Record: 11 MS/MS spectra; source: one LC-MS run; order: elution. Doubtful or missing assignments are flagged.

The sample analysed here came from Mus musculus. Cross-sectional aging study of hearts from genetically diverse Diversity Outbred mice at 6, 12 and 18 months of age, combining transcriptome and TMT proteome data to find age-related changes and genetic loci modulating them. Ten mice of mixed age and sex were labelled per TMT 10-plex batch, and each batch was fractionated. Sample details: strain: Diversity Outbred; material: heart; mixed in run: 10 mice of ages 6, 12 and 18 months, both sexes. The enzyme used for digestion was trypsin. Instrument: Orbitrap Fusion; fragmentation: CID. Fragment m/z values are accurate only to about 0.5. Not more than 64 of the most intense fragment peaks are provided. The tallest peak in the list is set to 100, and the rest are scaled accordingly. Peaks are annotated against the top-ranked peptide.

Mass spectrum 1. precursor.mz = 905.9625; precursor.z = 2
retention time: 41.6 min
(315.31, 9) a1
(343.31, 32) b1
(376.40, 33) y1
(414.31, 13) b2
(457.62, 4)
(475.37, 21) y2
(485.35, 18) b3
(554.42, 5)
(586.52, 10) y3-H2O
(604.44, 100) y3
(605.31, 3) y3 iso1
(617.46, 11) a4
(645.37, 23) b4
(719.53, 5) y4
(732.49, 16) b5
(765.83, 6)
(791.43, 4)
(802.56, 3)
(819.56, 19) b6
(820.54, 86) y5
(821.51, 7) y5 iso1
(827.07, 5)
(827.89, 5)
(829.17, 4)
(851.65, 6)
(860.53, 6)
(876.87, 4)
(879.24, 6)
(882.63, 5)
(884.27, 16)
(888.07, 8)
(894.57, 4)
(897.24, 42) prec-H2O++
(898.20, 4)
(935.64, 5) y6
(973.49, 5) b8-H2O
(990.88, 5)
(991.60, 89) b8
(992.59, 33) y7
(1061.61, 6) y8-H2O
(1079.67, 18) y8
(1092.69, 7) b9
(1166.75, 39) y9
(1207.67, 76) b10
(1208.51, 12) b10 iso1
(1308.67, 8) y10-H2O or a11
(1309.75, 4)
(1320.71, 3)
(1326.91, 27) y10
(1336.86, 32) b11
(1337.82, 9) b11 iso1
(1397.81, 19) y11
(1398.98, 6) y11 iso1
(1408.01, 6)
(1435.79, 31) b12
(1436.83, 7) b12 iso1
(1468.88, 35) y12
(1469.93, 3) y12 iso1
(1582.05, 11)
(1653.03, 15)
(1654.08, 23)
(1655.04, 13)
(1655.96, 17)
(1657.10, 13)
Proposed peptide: [TMT6plex]-LAAC[Carbamidomethyl]SSGDTDEVK[TMT6plex]
Conf.: very high
PTMs: a TMT 6/10/11-plex tag on the N-terminus, carbamidomethylation on C4 and a TMT 6/10/11-plex tag on K13
Precursor error: -4.4 ppm
Cleavages seen: 12 of 12
Organism: Mus musculus

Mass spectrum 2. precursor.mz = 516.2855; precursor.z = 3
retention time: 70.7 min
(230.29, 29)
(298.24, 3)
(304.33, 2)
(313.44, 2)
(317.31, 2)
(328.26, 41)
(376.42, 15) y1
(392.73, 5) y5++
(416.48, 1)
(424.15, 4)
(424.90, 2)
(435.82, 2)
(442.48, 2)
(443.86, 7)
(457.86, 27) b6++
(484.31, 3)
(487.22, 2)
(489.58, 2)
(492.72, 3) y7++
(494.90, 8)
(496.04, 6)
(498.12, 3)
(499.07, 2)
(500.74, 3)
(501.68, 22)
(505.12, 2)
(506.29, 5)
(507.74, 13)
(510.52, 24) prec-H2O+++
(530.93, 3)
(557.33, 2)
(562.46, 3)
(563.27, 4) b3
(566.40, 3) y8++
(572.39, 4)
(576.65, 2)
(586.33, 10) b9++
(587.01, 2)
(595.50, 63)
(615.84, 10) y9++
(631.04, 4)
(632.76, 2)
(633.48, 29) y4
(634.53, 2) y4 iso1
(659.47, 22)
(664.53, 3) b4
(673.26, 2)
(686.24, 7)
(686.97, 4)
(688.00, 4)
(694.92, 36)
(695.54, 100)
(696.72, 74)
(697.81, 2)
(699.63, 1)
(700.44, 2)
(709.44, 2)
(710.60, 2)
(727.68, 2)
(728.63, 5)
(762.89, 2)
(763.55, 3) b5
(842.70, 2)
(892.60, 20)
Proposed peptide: [TMT6plex]-SVFTVEGAEK[TMT6plex] and a sodium ion in place of a proton (+21.982 Da), position not fixed by the fragments
Conf.: low

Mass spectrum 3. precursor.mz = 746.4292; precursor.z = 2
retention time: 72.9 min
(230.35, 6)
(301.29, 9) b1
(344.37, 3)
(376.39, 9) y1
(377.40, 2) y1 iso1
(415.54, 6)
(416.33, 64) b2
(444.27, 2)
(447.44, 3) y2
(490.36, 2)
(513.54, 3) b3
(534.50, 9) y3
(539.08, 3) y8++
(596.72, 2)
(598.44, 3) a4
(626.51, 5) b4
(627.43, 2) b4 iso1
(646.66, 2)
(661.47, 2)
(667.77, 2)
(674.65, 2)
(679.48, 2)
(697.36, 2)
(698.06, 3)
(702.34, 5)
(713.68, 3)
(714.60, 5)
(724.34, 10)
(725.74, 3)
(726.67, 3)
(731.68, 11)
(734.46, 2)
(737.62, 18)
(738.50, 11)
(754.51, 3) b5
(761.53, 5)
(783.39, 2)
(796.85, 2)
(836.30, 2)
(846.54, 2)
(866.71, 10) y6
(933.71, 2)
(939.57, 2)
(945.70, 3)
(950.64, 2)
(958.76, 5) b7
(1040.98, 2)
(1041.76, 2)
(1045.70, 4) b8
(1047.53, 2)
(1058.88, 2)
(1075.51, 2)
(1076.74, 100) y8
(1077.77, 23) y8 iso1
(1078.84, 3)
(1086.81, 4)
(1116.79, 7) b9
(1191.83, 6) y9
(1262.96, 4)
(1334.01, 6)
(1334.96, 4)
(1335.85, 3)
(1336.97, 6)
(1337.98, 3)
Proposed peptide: [TMT6plex]-AN[Deamidated]PIQGFSAK[TMT6plex]
Conf.: very high
PTMs: a TMT 6/10/11-plex tag on the N-terminus, deamidation on N2 and a TMT 6/10/11-plex tag on K10
Precursor error: -4.0 ppm
Cleavages seen: 8 of 9
Organism: Mus musculus

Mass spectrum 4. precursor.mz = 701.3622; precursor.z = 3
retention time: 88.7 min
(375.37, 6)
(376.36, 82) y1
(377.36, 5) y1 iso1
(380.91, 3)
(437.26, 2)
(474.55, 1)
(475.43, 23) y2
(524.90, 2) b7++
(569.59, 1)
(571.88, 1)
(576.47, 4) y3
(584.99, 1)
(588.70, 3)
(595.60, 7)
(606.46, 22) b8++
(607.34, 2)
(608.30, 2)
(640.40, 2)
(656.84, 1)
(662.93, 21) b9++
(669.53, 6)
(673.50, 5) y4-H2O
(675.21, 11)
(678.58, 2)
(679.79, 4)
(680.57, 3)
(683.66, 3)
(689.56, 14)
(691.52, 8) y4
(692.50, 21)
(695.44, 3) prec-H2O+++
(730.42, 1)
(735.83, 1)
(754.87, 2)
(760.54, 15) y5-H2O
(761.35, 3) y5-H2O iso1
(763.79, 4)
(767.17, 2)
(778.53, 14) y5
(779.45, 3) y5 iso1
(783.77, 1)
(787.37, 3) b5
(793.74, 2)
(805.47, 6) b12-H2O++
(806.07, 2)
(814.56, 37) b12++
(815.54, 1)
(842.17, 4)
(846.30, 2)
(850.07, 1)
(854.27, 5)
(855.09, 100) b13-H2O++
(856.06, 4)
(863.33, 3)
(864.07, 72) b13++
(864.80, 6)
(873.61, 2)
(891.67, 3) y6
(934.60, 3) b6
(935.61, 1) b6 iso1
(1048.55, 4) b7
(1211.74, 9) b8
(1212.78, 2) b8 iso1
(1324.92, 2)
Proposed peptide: [TMT6plex]-EQQN[Deamidated]GFNYLSDTVK[TMT6plex]
Conf.: high
PTMs: a TMT 6/10/11-plex tag on the N-terminus, deamidation on N4 and a TMT 6/10/11-plex tag on K14
Precursor error: -4.1 ppm
Cleavages seen: 9 of 13

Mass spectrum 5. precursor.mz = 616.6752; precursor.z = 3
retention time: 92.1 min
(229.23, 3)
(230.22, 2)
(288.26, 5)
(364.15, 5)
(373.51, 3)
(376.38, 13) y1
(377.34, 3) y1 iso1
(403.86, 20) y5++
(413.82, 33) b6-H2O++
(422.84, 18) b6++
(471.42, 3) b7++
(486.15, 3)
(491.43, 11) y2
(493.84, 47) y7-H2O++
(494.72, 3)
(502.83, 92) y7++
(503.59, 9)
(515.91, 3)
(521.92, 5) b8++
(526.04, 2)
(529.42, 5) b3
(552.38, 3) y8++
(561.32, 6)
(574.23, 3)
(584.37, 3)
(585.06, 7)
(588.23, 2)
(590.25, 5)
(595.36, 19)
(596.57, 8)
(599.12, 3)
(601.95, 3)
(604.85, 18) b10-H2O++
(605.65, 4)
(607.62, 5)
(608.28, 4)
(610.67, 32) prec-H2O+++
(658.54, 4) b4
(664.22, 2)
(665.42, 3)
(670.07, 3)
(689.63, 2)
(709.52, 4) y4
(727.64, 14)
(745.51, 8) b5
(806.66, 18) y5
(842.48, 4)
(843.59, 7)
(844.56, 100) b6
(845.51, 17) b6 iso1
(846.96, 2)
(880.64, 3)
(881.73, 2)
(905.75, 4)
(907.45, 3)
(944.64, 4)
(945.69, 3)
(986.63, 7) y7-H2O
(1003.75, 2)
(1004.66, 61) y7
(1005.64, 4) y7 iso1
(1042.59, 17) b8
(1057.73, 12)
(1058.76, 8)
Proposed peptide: [TMT6plex]-SLVESVPTPSMN[Deamidated]K[TMT6plex]
Conf.: very high
PTMs: a TMT 6/10/11-plex tag on the N-terminus, deamidation on N12 and a TMT 6/10/11-plex tag on K13
Precursor error: -4.2 ppm
Cleavages seen: 9 of 12
Organism: Mus musculus

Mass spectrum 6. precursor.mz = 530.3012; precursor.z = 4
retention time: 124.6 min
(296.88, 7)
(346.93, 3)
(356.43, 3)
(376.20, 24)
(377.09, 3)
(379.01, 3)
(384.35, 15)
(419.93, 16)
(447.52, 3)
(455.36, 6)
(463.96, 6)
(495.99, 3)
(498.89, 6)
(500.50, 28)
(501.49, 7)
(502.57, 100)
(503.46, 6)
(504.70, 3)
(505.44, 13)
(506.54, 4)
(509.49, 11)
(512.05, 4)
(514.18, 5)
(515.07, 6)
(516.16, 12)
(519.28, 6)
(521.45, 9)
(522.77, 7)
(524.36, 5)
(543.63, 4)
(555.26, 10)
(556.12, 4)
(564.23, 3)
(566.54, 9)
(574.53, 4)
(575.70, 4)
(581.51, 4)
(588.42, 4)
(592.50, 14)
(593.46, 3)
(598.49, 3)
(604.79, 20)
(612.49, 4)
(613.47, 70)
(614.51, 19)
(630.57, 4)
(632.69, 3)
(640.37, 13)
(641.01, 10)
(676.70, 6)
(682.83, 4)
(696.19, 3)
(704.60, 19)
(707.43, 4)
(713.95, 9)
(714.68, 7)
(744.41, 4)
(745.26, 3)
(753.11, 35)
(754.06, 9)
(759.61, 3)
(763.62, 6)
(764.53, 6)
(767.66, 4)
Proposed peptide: none found

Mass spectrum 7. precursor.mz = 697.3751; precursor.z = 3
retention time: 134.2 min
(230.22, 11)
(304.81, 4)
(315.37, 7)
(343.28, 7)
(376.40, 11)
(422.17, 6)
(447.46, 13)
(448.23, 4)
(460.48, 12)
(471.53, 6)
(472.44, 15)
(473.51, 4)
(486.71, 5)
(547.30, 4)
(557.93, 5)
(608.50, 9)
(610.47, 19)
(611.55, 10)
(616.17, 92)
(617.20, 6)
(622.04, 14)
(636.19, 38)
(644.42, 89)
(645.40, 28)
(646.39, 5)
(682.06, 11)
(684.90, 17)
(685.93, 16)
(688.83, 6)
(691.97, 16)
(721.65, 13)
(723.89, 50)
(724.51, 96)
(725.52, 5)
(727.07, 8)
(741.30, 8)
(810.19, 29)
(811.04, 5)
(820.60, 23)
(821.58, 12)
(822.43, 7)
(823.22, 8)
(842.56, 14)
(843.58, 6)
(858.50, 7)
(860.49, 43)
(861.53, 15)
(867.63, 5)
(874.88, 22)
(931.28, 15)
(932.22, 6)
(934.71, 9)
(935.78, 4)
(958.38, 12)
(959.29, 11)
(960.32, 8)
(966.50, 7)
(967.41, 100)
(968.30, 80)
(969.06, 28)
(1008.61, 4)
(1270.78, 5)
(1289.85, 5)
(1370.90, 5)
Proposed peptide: unidentified

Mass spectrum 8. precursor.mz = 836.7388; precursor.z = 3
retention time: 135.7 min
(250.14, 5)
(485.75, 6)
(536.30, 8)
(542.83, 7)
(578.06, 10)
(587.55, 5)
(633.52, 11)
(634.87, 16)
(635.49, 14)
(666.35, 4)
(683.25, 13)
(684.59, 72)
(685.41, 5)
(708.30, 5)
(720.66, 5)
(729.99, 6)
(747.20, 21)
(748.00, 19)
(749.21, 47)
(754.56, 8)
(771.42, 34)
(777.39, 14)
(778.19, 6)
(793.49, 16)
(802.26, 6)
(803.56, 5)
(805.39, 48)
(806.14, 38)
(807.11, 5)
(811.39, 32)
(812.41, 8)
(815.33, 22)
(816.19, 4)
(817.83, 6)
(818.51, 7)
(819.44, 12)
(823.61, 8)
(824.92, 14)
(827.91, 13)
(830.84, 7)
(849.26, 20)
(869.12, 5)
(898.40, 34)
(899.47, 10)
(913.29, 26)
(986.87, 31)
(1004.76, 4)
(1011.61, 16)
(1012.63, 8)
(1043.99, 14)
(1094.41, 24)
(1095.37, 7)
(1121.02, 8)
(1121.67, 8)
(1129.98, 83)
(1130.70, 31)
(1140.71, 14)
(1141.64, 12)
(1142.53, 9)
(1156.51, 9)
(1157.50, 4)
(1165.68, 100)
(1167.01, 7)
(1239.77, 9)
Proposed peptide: unassigned

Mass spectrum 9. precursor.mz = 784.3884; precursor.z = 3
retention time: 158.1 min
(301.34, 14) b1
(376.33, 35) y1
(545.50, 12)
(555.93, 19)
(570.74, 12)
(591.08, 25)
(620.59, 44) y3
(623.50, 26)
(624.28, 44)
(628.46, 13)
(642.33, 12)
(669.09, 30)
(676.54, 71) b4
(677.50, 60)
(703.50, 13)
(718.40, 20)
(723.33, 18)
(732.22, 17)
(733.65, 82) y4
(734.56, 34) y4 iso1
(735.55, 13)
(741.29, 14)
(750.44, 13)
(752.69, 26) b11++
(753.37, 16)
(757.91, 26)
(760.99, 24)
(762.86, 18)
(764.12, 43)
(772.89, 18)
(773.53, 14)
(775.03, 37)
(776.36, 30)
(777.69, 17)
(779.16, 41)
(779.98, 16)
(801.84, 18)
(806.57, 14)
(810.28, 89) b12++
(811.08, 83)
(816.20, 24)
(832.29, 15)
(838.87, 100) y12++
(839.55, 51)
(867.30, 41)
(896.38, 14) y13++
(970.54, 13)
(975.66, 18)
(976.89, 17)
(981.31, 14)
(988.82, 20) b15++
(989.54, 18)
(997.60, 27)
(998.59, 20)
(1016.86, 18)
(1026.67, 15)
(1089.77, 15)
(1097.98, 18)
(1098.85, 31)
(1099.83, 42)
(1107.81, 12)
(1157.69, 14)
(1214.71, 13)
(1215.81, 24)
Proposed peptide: [TMT6plex]-ALFDFNGNDEEDLPFK[TMT6plex], carrying a sodium ion in place of a proton (+21.982 Da) at an undetermined site
Conf.: very low

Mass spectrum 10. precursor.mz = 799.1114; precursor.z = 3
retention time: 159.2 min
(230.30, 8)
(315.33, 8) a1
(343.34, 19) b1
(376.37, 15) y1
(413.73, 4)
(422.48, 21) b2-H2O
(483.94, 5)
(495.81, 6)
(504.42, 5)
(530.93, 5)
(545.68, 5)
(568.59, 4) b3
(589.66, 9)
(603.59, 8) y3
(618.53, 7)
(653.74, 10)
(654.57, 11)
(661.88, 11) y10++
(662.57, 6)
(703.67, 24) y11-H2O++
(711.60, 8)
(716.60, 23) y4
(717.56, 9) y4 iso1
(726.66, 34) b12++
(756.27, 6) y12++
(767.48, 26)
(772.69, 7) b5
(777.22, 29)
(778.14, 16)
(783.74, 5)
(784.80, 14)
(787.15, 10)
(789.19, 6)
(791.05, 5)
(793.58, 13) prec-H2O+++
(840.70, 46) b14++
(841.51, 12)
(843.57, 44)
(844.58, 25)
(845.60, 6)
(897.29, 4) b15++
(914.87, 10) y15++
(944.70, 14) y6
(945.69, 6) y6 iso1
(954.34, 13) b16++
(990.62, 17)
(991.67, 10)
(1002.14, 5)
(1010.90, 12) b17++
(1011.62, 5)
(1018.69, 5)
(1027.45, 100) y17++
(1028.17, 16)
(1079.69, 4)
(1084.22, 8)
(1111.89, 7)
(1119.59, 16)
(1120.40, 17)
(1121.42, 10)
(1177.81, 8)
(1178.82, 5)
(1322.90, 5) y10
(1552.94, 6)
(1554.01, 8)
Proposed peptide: [TMT6plex]-LPQFGISTPGSDLDINIK[TMT6plex], carrying a sodium ion in place of a proton (+21.982 Da) at an undetermined site
Conf.: high
Organism: Mus musculus

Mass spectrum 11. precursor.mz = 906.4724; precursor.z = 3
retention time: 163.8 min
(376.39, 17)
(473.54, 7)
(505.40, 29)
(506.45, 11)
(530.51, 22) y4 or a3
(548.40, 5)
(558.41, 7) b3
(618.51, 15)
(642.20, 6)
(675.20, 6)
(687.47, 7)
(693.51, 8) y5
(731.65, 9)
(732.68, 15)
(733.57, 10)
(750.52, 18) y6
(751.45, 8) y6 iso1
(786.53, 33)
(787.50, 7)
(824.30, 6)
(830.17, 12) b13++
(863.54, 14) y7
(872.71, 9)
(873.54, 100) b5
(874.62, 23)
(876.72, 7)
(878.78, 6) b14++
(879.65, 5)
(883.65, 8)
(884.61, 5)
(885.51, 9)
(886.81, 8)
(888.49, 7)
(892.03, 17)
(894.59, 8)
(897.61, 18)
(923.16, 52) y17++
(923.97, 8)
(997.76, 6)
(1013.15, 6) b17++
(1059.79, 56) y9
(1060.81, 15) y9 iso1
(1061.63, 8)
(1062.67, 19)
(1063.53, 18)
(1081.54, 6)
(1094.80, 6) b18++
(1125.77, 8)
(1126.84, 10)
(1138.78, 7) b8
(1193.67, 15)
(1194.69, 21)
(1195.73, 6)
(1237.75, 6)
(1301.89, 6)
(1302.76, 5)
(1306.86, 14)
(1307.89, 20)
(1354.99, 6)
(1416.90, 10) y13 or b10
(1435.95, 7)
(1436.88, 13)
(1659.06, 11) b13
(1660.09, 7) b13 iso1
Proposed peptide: [TMT6plex]-TVQWEPPAYDGGQPVLGYILER
Conf.: very high
PTMs: a TMT 6/10/11-plex tag on the N-terminus
Precursor error: -4.0 ppm
Cleavages seen: 9 of 21
Organism: Mus musculus